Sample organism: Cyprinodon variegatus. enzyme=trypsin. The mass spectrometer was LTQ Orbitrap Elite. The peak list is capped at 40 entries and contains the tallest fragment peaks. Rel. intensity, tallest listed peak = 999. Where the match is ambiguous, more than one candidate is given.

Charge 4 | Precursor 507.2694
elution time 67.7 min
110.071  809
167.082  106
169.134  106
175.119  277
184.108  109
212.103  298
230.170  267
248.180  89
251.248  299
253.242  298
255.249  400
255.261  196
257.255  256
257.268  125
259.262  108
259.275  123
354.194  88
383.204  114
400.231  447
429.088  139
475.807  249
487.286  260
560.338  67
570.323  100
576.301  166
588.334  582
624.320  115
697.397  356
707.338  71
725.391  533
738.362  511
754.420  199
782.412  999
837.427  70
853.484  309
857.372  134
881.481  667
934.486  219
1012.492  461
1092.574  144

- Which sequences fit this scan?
  [+229.1629]-WATHGVPNPVNSHPQR - 99%

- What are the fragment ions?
  110.071 = Imm-H | 175.119 = y1 | 184.108 = PN-CO internal | 212.103 = PN internal | 230.170 = whole tag | 354.194 = b4-H2O++ | 383.204 = y3-NH3 | 400.231 = y3 | 487.286 = b2 | 560.338 = a3 | 570.323 = b3-H2O | 588.334 = b3 | 624.320 = y5 | 697.397 = a4 | 725.391 = b4 | 738.362 = y6 | 754.420 = a5 | 782.412 = b5 | 837.427 = y7 | 853.484 = a6 | 881.481 = b6 | 934.486 = y8 | 1092.574 = b8

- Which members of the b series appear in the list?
  b2, b3, b4, b5, b6 and b8.